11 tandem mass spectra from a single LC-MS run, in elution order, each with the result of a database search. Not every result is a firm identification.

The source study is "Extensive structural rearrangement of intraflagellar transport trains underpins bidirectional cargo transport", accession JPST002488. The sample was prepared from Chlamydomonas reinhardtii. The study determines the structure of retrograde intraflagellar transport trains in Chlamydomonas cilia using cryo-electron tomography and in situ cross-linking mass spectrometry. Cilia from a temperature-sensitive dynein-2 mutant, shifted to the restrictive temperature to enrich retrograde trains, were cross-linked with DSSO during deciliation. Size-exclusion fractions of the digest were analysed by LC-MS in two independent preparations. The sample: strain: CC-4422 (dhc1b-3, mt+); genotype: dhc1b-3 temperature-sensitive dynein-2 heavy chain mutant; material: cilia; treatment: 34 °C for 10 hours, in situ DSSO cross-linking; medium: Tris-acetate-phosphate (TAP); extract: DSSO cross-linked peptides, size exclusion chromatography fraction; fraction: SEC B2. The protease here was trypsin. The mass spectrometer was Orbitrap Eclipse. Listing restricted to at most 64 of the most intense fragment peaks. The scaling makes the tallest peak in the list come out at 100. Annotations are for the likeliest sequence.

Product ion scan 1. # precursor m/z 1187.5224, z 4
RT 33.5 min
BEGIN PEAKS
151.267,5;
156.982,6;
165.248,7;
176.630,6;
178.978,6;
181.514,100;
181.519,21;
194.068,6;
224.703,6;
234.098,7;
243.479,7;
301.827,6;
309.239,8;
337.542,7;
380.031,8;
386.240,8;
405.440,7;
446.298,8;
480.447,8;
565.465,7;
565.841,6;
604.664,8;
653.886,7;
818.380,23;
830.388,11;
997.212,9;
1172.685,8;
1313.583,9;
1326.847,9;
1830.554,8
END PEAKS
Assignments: no assignments
Match: unidentified

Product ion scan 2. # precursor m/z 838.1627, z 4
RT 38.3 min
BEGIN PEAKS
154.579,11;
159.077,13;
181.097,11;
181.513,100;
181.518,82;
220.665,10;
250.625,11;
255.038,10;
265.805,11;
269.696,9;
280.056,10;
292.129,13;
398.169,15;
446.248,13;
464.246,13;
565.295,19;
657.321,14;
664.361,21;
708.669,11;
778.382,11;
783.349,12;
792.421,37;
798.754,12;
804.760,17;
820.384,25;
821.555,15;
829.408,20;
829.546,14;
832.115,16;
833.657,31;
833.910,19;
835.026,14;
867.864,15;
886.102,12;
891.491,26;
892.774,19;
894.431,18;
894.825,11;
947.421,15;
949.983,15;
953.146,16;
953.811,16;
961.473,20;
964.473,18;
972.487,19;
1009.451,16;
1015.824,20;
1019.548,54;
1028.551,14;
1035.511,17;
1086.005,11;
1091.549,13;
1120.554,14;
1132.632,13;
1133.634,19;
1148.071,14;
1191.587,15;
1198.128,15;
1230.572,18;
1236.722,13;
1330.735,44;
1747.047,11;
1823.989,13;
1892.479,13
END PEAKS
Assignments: no assignments
Match: unassigned

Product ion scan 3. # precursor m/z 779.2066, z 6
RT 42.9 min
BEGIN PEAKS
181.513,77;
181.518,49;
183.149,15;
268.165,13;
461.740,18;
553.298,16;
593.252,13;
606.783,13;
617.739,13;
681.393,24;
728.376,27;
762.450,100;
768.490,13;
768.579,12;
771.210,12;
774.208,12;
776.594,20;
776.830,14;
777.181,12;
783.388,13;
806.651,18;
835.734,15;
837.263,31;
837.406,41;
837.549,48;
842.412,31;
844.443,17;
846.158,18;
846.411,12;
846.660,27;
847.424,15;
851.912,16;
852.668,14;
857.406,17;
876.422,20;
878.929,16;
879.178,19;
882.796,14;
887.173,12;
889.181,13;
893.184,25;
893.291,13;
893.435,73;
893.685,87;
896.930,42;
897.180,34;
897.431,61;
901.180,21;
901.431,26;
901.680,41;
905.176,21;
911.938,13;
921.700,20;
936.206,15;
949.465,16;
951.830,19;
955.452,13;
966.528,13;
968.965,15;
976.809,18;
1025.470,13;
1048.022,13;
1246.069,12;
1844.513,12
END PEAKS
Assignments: no assignments
Match: not identified

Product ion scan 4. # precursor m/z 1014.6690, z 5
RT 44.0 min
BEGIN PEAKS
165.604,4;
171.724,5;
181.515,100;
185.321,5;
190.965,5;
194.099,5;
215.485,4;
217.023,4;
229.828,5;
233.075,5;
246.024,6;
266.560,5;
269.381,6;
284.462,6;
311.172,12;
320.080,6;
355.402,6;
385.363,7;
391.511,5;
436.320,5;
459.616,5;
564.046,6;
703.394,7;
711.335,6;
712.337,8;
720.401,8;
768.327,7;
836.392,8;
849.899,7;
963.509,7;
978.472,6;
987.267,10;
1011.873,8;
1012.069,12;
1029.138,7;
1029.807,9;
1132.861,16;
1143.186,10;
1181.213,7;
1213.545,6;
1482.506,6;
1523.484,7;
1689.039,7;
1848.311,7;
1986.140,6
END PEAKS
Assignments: no assignments
Match: unidentified

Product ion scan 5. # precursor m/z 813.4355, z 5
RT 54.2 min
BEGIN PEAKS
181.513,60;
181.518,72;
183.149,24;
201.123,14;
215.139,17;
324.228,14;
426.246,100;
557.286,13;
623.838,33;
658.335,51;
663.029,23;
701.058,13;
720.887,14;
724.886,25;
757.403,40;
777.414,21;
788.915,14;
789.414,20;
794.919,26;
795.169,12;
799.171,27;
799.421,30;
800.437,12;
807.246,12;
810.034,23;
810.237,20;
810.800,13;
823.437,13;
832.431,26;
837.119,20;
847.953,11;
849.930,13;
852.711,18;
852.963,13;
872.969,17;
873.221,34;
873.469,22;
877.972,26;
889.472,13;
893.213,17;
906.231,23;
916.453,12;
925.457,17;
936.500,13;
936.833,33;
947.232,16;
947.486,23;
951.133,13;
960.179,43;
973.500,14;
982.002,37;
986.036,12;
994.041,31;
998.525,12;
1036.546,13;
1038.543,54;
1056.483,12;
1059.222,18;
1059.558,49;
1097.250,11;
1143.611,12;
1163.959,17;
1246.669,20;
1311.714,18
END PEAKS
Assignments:
- y4, 426.246
- y5 +M, 557.286
- y6 +T, 658.335
- y7 +V, 757.403
- b2 +IT, 215.139
- b26+++, 936.500
- b27+++ +A, 960.179
- precursor-NH3^5, 810.034
- precursor-NH3^5 13C, 810.237
- b26+++ 13C, 936.833
Match: ITSVLEEHTRPAGLLFGLHHDALIGEALDSLVTMPPGR
Estimated probability: 60%

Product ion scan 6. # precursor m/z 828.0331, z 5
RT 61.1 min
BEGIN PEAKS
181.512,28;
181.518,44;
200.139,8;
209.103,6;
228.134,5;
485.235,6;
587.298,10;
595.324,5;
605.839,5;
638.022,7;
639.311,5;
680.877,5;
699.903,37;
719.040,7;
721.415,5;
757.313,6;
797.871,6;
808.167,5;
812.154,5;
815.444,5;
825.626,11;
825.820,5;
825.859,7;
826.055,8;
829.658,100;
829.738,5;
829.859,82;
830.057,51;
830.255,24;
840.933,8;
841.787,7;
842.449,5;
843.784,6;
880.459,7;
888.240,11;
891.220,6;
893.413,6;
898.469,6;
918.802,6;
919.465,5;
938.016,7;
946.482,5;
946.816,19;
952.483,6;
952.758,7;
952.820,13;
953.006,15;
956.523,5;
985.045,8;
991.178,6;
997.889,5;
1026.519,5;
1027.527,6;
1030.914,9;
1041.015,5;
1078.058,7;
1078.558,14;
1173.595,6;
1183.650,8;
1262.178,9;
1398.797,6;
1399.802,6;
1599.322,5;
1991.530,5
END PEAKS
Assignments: no assignments
Match: unassigned

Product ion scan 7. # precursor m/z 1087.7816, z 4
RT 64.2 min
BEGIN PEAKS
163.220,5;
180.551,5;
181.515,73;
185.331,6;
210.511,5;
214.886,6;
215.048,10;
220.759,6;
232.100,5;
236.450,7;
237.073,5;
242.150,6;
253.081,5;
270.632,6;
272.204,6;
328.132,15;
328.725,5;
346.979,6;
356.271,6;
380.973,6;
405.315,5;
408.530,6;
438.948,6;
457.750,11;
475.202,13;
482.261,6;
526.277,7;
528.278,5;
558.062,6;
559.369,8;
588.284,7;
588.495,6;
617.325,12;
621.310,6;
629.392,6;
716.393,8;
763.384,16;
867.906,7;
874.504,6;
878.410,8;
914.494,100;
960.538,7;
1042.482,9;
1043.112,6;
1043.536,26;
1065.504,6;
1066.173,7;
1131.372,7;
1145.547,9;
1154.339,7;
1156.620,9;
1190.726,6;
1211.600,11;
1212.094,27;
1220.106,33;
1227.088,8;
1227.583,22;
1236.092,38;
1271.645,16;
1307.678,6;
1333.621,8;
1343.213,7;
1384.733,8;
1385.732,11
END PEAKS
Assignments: no assignments
Match: no peptide assigned

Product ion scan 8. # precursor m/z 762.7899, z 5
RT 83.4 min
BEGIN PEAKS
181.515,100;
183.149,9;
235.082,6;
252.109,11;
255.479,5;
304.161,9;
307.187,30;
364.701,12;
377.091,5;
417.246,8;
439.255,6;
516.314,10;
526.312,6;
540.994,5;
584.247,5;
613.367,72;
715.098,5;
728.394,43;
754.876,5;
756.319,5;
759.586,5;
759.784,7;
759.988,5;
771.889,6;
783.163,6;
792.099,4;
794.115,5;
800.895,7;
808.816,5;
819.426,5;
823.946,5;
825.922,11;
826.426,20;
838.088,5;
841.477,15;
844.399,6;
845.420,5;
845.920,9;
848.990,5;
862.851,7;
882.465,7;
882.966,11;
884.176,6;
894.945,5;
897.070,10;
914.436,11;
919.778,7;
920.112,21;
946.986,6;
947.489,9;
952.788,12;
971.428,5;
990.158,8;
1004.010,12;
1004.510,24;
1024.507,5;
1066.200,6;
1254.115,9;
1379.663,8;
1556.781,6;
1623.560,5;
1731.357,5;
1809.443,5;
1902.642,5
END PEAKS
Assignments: no assignments
Match: not identified

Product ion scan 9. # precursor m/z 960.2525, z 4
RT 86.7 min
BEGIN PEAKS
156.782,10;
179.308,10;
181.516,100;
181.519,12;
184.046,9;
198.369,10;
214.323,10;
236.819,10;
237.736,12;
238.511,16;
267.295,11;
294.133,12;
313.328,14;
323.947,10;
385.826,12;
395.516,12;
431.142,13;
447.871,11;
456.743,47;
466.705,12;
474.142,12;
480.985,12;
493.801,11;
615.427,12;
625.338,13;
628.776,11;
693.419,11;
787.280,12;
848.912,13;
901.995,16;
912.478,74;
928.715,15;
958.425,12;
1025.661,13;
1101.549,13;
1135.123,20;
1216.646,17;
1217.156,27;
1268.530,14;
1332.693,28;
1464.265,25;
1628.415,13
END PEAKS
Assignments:
- y8, 912.478
- y8++, 456.743
- b20++, 1135.123
- b21++ +Y, 1216.646
- b23-H2O++, 1332.693
- b21++ 13C, 1217.156
Match: DVVGLHGLELQEELLRPWLAYYSLMPPTELAER
Estimated probability: 60%

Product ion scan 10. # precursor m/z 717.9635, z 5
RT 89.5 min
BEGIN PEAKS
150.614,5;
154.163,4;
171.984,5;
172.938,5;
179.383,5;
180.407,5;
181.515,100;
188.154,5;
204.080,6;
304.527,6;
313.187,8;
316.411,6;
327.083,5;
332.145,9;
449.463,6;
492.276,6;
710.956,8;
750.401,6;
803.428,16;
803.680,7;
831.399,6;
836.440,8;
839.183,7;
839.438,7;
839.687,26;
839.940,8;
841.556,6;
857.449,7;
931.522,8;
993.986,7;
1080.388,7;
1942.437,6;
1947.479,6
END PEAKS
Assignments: no assignments
Match: unknown

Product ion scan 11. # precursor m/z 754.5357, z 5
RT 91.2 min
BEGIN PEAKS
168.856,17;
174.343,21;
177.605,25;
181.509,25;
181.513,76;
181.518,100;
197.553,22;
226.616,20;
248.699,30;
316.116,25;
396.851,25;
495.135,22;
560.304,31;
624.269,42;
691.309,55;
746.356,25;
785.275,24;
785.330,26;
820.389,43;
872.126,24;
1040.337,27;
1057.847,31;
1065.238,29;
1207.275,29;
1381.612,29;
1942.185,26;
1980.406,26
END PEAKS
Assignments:
- y6, 560.304
- y8 +ME, 820.389
- y13, 1381.612
- y13++, 691.309
Match: DSGVNVHEVDASSESEEVFAAVEPFMDAMEAAAAEK
Estimated probability: 60%